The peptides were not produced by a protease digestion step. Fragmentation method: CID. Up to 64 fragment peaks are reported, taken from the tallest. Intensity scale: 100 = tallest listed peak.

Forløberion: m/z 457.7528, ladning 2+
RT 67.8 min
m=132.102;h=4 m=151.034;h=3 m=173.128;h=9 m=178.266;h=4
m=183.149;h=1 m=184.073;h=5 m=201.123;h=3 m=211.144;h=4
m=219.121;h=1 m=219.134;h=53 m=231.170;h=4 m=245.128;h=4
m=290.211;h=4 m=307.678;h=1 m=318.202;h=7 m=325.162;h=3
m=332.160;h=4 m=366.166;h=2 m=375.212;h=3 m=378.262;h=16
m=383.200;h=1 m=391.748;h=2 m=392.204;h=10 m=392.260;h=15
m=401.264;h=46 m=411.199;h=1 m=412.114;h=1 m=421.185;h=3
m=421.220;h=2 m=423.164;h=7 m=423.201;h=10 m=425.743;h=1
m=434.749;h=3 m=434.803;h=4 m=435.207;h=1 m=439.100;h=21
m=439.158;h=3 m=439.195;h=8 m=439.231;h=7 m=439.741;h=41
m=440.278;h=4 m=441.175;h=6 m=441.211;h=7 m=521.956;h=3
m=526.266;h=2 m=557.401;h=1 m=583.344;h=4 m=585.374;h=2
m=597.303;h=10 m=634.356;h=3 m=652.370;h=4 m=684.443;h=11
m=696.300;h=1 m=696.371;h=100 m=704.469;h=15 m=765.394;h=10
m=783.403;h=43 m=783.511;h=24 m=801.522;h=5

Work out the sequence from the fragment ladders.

The precursor ion (m/z 457.7528, charge 2+) has a neutral mass of 913.491 Da.

y series read C-terminus first; origin at water plus a proton (19.018):
y1 132.102: +113.084 = L/I
y2 219.134: +87.032 = S
y3 318.202: +99.068 = V
y ion 583.344: +265.142 = a gap that could be H + K
What is left from the last y ion to MH+: 331.15 = a gap (residues unknown)

Series: b; read from: N-terminus; start: a proton (1.007):
b2 245.128: +244.121 = a gap that could be F + P, or L/I + M
b3 332.160: +87.032 = S
b5 526.266: +194.106 = maybe P + P
b6 597.303: +71.037 = A
b7 696.371: +99.068 = V
b8 783.403: +87.032 = S
Beyond the last b ion, up to the whole peptide (MH+, less water): 113.08 = L/I

Result: <244.121>S<194.106>AVSL, incomplete where a mass is shown. L stands for leucine or isoleucine, which have the same mass.

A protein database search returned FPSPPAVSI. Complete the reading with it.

- FP: calculated 244.121, observed 244.121
- PP: calculated 194.106, observed 194.106
Peptide mass: 913.491 Da (calculated).

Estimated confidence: 99%
Ion assignments: 696.371 b7, 219.134 y2, 783.403 b8, 765.394 b8-H2O, 597.303 b6, 318.202 y3, 332.160 b3, 583.344 y6, 245.128 b2, 132.102 y1, 652.370 y7-H2O, 201.123 y2-H2O, 526.266 b5, 411.199 b4-H2O
Probably co-isolated: LPFKVVVI, 2+, precursor 457.81. Ions: 211.144 b2, 231.170 y2, 557.401 y5, 585.374 b5, 684.443 b6, 704.469 y6, 783.511 b7, 801.522 y7